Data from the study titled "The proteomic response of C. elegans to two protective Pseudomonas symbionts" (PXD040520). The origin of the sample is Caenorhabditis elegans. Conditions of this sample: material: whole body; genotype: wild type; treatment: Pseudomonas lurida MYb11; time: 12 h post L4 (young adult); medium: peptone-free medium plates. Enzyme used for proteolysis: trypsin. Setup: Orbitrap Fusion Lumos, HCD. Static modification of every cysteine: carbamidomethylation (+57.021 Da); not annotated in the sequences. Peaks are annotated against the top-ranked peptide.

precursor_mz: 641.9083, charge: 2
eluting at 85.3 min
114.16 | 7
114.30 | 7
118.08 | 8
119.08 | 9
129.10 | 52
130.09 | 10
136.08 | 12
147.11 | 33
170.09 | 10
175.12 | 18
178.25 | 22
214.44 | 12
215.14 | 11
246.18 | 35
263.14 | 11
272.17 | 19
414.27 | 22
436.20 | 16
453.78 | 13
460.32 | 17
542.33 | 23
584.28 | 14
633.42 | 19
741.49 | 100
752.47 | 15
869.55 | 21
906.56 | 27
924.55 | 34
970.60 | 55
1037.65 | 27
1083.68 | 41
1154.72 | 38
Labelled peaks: y7 at 741.49, y9 at 970.60, y1-H2O at 129.10, y10 at 1083.68, y11 at 1154.72, y2 at 246.18, b9 at 924.55, y1 at 147.11, b10 at 1037.65, b5 at 542.33, b4 at 414.27, y8 at 869.55, y4 at 460.32, b7 at 752.47, b9-H2O²⁺ at 453.78, internal LT at 215.14, y1-NH3 at 130.09
Candidate sequences:
1) KALTQPIATIVK | 0.99
Modified residues: none; Chemical formula: C59H107N15O16; Calculated monoisotopic mass: 1281.8020 Da; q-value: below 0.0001; Protein's organism: Caenorhabditis elegans